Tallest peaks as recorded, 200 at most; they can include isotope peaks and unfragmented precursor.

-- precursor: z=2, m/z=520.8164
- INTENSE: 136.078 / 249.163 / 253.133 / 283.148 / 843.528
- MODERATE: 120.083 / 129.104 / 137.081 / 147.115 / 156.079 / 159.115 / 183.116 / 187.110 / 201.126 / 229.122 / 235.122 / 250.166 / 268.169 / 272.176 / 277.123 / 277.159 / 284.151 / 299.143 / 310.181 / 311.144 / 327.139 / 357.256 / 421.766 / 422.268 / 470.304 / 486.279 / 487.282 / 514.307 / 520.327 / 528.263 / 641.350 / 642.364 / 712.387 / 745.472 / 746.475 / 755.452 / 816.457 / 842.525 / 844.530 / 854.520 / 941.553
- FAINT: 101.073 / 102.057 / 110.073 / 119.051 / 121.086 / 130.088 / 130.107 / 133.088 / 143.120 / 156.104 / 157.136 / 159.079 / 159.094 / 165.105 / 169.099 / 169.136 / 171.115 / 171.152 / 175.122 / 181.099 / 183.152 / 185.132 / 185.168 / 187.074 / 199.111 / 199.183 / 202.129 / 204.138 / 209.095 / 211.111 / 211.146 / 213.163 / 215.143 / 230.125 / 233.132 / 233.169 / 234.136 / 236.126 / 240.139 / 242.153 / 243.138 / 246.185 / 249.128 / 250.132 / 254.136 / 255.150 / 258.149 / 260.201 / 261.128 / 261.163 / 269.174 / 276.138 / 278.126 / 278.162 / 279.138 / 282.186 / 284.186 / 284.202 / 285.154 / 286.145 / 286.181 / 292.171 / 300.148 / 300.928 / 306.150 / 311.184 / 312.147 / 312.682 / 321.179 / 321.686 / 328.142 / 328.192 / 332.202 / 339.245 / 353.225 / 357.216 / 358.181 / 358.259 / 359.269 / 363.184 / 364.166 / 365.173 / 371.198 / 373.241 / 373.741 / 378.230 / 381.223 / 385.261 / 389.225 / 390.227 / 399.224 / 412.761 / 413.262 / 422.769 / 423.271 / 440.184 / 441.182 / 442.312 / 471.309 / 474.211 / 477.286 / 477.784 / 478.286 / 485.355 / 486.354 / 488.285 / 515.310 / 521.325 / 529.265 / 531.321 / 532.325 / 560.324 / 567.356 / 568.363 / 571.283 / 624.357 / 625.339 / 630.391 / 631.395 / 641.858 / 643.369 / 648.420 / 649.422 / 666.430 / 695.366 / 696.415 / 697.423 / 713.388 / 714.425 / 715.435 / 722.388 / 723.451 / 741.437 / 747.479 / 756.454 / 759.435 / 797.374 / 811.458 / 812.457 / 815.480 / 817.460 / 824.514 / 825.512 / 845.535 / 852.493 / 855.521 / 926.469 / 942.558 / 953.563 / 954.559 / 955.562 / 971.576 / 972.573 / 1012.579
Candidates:
- VSVLQELPR, near certain
Mass error: +15.0 ppm | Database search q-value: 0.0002 | Species: Brochothrix thermosphacta
Interpreted peaks: [(101.073, "immonium Q"), (102.057, "immonium E"), (159.115, "a2"), (169.099, "b2-H2O"), (175.122, "y1"), (187.110, "b2"), (255.150, "y2-NH3"), (268.169, "b3-H2O"), (269.174, "b3-H2O M+1"), (272.176, "y2"), (286.181, "b3"), (312.682, "y5-H2O^2"), (321.686, "y5^2"), (378.230, "y6^2"), (385.261, "y3"), (514.307, "y4"), (515.310, "y4 M+1"), (624.357, "y5-H2O"), (625.339, "y5-NH3"), (642.364, "y5"), (643.369, "y5 M+1"), (755.452, "y6"), (756.454, "y6 M+1"), (854.520, "y7"), (855.521, "y7 M+1"), (941.553, "y8"), (942.558, "y8 M+1")]
Likely interfering peptide: IYYFEPPYKPLK/3 at m/z 519.96, with y1 147.115, y2 260.201, b2 277.159, y3 357.256, y4 485.355, y5 648.420, y6 745.472, y7 842.525, y8 971.576

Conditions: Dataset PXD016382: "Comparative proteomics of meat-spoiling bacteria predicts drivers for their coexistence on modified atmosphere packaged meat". Conditions of this sample: material: bacterial cells; medium: meat simulation medium; time: exponential growth phase. Proteolysis was carried out with trypsin. The mass spectrometer used was Q Exactive HF-X, with HCD as the fragmentation method.